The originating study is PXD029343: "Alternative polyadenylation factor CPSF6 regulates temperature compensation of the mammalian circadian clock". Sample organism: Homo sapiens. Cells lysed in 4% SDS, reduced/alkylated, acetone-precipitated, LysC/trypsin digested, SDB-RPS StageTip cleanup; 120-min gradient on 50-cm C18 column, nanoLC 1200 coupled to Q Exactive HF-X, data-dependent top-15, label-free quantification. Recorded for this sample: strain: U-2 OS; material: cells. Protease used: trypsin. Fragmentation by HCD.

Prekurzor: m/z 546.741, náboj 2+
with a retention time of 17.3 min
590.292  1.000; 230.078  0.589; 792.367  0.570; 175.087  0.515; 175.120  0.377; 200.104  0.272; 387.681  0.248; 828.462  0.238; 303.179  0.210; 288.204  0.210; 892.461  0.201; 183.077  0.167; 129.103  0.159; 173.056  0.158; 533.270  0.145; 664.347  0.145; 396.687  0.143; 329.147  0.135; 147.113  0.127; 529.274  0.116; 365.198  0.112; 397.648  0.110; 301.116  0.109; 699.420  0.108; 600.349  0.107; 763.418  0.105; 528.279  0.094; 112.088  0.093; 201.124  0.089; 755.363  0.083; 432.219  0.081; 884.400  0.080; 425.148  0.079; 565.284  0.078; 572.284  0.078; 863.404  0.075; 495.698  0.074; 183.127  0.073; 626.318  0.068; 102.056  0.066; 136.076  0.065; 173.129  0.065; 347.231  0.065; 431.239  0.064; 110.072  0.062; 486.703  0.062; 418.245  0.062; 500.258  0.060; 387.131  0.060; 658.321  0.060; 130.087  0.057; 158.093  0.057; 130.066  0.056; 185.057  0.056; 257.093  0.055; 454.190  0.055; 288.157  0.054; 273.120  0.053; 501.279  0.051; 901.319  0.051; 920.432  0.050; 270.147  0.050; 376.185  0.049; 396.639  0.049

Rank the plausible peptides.
DGGAW[+15.9949]GTEQR (highly likely, 90%)

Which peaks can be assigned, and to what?
175.120 [y1 +R]; 303.179 [y2 +Q]; 432.219 [y3 +E]; 533.270 [y4 +T]; 590.292 [y5 +G]; 792.367 [y6 +W[+15.9949]]; 396.687 [y6 2+]; 863.404 [y7 +A]; 920.432 [y8 +G]; 173.056 [b2 +DG]; 230.078 [b3 +G]; 301.116 [b4 +A]; 158.093 [y1-NH3]; 572.284 [y5-H2O]; 387.681 [y6-H2O 2+]; 273.120 [a4]; 102.056 [imm. E]; 112.088 [imm. R-NH3]

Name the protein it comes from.
Galectin-1 (LGALS1, P09382), residues 65 to 74.

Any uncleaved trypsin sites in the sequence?
No site was missed.